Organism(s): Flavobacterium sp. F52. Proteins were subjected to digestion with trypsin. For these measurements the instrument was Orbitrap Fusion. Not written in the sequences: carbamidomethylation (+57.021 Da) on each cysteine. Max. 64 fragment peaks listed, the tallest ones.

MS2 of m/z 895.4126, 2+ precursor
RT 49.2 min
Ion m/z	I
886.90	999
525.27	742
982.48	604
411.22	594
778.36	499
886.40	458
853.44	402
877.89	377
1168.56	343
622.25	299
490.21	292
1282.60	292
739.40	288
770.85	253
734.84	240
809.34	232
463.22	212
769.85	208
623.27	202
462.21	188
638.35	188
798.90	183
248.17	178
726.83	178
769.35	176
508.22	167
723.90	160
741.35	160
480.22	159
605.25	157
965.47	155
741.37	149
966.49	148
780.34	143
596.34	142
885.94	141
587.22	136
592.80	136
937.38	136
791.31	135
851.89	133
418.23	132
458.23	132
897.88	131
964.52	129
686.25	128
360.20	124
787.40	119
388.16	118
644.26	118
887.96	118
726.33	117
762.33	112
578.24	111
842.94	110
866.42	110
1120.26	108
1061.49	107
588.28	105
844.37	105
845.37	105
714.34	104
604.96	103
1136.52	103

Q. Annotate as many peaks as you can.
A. precursor-NH3++ at 886.90, y4 at 525.27, y8 at 982.48, y3 at 411.22, y12++ at 778.36, precursor-H2O++ at 886.40, y7 at 853.44, y9 at 1168.56, b5 at 622.25, b4-H2O at 490.21, y10 at 1282.60, y6 at 739.40, y11++ at 734.84, y12-NH3++ at 769.85, y5 at 638.35, y11-NH3++ isotope at 726.83, y12-H2O++ at 769.35, b4 at 508.22, a4 at 480.22, y8-NH3 at 965.47, b7 at 937.38, b6-NH3 at 791.31, y13++ at 851.89, SWN internal at 388.16, y11-NH3++ at 726.33

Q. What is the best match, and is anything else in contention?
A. SFSWNWENTLNYTK
Confidence: 0.99

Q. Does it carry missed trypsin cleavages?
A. Missed cleavages: none.